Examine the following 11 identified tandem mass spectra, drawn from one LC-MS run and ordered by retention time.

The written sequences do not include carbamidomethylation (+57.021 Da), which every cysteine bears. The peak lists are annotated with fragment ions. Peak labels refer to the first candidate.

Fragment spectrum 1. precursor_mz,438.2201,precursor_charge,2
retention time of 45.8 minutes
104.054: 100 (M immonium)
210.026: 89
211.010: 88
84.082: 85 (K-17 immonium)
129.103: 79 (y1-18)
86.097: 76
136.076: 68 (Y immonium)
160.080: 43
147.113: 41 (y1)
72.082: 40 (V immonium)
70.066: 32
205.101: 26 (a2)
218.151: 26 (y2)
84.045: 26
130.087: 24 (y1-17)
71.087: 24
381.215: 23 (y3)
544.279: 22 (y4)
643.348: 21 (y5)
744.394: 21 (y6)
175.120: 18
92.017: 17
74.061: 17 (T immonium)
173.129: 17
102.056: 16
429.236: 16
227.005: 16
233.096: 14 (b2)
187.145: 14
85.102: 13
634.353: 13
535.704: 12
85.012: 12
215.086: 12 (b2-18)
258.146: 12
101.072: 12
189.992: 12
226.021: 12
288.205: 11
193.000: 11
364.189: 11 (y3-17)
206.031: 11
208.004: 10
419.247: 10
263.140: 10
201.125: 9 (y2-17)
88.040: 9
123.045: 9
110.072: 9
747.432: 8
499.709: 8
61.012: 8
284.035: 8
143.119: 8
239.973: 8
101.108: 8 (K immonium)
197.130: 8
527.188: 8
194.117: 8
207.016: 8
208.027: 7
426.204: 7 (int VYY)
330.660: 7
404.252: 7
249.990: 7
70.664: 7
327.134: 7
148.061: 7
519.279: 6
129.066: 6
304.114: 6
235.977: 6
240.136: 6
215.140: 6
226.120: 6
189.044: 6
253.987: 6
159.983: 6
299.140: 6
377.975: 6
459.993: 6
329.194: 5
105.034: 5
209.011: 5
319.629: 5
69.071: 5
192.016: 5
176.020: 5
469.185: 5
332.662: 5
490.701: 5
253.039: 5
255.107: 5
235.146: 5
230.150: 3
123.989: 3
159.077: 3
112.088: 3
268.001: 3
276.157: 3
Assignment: MTVYYAK (almost certain)

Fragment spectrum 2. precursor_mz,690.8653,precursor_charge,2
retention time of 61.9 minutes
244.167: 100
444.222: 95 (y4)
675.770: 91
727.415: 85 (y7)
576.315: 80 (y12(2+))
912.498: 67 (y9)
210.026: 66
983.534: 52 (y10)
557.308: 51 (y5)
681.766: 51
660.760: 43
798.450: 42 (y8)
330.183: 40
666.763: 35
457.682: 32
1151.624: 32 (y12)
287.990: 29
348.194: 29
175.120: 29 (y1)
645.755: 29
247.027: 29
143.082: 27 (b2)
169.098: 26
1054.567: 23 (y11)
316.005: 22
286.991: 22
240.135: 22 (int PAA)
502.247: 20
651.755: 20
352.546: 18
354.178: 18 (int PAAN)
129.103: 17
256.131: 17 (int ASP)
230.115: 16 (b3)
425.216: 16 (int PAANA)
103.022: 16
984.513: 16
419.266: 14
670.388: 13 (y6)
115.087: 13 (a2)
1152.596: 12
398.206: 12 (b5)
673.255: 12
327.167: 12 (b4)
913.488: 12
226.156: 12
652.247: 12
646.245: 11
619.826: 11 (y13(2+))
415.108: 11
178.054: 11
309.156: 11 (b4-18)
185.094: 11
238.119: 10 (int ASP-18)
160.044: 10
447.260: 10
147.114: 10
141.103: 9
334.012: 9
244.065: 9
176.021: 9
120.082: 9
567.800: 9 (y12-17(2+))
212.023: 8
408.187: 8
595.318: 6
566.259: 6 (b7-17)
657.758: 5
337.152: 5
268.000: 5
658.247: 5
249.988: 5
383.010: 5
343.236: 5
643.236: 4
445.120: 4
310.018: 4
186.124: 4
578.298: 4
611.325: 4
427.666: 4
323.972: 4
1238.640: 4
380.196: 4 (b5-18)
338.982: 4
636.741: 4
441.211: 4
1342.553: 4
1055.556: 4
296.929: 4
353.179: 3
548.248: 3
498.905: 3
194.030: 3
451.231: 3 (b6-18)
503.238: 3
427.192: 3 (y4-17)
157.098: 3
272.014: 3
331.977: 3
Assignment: AASPAANAGILPGDR (almost certain)

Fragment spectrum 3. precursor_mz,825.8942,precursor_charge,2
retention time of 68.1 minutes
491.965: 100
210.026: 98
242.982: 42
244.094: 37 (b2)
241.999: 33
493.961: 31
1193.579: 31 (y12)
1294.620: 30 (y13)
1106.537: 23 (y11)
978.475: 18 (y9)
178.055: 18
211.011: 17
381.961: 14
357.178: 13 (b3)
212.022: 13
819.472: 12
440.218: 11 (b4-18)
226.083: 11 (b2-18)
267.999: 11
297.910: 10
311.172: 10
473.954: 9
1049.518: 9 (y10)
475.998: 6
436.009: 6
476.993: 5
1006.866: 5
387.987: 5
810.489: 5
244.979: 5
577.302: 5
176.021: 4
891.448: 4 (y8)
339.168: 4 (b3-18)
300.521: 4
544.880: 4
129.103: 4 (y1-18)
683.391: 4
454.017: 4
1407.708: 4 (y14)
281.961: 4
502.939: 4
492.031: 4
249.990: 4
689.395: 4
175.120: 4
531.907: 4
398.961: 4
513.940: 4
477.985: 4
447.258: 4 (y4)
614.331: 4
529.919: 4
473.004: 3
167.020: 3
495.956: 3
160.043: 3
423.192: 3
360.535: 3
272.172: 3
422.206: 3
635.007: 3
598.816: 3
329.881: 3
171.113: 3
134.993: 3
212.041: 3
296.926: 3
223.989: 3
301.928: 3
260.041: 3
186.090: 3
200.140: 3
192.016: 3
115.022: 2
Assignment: ENITSGASSDIEQATK (almost certain)

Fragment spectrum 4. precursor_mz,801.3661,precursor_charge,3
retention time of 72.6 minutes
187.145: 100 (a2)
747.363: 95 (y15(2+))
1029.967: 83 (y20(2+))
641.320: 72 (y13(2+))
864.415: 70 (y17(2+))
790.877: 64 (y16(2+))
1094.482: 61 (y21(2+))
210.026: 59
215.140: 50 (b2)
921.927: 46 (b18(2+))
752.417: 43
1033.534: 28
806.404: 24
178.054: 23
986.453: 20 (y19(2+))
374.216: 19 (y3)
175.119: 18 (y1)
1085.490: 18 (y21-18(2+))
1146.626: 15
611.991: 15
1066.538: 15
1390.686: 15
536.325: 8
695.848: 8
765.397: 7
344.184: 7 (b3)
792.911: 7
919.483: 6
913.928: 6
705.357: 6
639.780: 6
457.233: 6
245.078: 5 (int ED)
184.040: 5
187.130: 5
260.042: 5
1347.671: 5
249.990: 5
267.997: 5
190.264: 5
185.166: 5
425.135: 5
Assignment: TLESEDFSPDGGPARPGEADQAR (highly likely)

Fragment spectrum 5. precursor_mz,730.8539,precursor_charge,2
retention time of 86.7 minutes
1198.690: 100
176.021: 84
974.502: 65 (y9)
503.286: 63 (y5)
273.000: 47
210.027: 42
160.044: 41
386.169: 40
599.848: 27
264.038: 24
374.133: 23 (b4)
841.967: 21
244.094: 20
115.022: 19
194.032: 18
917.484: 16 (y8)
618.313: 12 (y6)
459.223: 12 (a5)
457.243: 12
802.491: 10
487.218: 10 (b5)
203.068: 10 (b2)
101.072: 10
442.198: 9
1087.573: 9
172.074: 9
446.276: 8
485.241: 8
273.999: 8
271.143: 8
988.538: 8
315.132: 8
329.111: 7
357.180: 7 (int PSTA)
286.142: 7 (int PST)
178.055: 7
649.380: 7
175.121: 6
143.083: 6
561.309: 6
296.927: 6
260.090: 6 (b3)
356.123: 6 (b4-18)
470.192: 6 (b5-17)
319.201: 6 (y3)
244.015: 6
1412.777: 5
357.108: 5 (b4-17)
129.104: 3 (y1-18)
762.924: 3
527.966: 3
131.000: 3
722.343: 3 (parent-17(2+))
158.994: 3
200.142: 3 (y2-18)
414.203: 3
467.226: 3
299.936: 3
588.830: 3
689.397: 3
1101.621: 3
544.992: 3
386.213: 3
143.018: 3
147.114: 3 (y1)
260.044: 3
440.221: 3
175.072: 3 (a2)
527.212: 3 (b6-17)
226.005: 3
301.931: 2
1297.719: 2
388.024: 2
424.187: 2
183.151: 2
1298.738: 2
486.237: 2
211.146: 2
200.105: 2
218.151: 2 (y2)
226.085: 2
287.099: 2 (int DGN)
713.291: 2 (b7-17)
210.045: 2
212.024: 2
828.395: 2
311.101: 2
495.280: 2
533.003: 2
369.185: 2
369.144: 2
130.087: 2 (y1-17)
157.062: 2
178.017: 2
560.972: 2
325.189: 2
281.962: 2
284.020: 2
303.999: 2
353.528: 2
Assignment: SDGNIGWIDPSTAK (almost certain)

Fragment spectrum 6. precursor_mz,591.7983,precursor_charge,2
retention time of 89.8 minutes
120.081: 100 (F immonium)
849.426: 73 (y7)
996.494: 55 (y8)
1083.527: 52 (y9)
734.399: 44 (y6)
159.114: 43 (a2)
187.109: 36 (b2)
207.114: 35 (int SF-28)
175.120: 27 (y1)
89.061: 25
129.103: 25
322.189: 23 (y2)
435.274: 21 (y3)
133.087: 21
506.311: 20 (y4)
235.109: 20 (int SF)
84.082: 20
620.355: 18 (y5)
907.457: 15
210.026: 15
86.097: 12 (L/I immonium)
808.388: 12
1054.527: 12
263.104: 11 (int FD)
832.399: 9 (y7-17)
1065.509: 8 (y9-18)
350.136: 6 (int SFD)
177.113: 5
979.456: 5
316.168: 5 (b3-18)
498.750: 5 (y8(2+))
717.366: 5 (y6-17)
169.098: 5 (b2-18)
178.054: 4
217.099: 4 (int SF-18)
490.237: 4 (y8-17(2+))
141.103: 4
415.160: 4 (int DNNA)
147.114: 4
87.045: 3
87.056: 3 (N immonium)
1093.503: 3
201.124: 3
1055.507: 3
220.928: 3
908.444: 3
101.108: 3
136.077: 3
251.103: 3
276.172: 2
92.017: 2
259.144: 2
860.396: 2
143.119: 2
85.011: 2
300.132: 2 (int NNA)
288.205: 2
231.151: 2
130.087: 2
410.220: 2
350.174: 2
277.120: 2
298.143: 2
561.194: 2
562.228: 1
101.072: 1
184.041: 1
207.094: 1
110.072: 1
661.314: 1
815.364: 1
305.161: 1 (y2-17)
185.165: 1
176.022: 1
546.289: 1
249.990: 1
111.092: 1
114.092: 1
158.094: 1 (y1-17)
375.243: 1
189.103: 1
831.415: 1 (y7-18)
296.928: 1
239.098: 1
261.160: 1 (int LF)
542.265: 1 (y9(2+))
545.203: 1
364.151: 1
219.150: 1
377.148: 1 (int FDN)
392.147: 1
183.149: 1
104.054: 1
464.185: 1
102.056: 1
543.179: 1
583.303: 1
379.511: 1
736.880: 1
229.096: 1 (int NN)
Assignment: VSFDNNALFR (almost certain)

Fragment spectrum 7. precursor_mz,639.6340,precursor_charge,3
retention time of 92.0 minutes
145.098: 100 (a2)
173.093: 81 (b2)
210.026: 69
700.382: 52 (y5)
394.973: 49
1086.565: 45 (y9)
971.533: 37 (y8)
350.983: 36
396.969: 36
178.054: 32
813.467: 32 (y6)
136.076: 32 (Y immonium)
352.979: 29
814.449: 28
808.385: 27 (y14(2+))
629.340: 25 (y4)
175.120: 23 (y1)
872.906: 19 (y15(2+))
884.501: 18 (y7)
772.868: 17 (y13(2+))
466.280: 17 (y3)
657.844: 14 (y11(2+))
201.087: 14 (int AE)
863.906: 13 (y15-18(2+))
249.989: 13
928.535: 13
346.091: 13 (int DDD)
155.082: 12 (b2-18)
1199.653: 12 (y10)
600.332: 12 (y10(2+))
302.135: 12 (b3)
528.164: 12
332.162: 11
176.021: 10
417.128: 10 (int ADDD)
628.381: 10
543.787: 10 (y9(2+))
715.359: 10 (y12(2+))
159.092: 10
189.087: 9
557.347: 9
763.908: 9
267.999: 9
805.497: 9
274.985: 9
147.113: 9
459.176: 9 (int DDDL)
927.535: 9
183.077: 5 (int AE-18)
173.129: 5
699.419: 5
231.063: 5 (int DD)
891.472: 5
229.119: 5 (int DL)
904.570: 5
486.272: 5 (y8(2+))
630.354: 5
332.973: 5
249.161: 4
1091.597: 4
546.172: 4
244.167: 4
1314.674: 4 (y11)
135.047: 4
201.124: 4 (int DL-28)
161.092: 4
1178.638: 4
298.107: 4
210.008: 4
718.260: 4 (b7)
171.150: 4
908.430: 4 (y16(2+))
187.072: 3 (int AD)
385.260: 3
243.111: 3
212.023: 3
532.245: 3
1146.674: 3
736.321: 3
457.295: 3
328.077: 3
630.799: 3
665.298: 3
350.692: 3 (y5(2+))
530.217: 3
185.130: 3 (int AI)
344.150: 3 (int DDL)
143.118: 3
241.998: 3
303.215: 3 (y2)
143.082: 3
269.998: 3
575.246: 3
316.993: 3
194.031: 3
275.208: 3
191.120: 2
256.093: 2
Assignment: TAEADDDLDSAIAYYKR (almost certain)

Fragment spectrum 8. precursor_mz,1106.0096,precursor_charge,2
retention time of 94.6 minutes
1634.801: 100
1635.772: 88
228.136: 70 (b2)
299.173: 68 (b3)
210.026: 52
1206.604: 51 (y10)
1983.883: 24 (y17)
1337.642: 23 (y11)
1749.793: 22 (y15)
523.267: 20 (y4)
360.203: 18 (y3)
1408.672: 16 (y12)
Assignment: VQAYDPEAMNEAQQIYGQR (highly likely)

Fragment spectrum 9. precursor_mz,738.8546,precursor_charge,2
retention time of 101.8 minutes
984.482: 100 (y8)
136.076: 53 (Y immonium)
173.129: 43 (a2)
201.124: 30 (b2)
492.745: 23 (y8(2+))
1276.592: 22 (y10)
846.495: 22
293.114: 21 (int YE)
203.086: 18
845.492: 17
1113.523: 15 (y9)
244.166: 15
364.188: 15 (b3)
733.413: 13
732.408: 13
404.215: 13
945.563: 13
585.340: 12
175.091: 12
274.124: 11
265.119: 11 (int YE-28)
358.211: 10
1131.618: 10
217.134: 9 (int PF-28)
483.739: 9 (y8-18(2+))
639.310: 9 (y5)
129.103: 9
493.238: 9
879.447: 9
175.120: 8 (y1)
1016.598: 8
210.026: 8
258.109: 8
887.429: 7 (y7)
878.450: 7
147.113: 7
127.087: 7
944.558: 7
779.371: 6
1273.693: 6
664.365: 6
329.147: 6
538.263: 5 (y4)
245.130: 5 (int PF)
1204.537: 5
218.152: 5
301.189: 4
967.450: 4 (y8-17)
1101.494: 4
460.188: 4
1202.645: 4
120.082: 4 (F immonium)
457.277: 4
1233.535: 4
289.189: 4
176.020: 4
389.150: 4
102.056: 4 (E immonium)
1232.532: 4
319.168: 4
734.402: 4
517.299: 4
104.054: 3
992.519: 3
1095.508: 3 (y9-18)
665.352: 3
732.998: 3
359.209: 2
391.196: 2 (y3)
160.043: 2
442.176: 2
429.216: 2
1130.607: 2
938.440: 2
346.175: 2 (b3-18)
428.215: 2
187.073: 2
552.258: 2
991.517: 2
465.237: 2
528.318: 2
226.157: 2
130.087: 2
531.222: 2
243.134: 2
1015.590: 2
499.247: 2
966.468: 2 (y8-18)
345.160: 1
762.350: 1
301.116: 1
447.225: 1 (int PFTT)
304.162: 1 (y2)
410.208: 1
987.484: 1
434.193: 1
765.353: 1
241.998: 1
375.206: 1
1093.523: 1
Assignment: SIYEPFTTFSER (almost certain)
Another precursor seems to contribute: AMAADAVLFGAVGGPK [z=2] - y1 147.113, b2 203.086, y2 244.166, b3 274.124, y3 301.189, b4 345.160, y4 358.211, y5 457.277, b5 460.188, y6 528.318, b6 531.222, y7 585.340, y8 732.408, y9 845.492, y10 944.558

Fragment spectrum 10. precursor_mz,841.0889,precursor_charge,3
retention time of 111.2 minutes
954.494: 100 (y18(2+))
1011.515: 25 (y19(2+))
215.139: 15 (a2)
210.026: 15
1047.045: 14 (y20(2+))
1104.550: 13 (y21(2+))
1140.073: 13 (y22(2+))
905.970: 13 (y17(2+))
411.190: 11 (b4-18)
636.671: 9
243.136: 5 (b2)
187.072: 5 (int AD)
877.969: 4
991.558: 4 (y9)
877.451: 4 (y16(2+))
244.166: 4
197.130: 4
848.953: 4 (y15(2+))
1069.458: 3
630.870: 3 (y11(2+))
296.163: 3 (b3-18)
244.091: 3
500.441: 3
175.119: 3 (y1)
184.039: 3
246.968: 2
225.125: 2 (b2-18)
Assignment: ELADANPGGGSYELRPIGAYFPAR (highly likely)

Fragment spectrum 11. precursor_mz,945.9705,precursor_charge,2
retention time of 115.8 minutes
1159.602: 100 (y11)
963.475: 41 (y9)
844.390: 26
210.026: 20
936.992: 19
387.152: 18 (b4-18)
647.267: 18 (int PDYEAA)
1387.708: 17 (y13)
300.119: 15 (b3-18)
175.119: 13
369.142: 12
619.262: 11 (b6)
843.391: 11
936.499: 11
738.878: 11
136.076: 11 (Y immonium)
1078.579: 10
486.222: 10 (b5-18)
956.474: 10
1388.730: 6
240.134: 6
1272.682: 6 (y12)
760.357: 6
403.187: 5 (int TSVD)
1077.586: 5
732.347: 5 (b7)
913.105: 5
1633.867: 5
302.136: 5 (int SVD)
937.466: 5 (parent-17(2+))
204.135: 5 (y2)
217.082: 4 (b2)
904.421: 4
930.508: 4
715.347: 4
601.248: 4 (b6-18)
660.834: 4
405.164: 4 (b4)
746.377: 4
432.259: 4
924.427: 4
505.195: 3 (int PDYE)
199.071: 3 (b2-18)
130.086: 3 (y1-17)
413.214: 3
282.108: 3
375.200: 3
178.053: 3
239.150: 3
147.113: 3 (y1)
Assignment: DTTSVDLPVPDYEAAIGK (highly likely)

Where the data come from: Protein digestion was performed with trypsin. MS used: Q Exactive.